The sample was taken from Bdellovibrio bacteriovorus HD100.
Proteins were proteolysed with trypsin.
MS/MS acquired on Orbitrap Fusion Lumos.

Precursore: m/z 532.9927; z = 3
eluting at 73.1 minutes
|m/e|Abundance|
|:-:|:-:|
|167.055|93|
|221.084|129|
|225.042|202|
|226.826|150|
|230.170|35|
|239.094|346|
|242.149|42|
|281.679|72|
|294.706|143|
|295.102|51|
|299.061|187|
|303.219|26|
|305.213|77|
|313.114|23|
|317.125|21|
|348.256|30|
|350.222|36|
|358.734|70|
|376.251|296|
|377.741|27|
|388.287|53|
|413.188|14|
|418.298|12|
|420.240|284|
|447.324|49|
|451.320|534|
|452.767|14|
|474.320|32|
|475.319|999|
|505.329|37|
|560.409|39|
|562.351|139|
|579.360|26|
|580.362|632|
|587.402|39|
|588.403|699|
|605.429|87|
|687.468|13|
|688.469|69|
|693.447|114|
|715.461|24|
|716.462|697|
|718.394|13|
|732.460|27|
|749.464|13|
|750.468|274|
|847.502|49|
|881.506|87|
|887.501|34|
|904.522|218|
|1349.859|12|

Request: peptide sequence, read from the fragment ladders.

With m/z 532.9927 and charge 3+, the precursor has a neutral mass of 1595.956 Da.

y ions: C-terminus first, starting mass water plus a proton (19.018):
y1 451.320: +432.302 = K(+304.21)
y2 580.362: +129.042 = E
y3 693.447: +113.085 = L/I
y4 750.468: +57.021 = G
y5 881.506: +131.038 = M
Beyond the last y ion, up to the whole peptide (MH+): 715.46 = an unresolved gap

The b-ion series, read from the N-terminus, with a start of 1.007 (one proton):
b1 376.251: +375.244 = A with the terminal +304.21
b2 475.319: +99.068 = V
b3 588.403: +113.084 = L/I
b4 716.462: +128.059 = Q
b5 847.502: +131.040 = M
b6 904.522: +57.020 = G
From the end of the b ladder to the whole peptide (MH+, less water): 674.43 = an unresolved gap

The peptide matched here is [TMTpro]-AVLQMGLEK[TMTpro]; its mass is calculated as 1595.957 Da. The masses do not tell L from I, so that choice is not read from the ladders.

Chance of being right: 0.99
Labelled peaks: int(LQ) 242.149, y2-H2O++ 281.679, intact tag 305.213, int(QMG) 317.125, a1 348.256, b1 376.251, a2 447.324, y1 451.320, b2 475.319, a3 560.409, y2-H2O 562.351, y2 580.362, b3 588.403, a4 688.469, y3 693.447, b4 716.462, y4-H2O 732.460, y4 750.468, b5 847.502, y5 881.506, b6-NH3 887.501, b6 904.522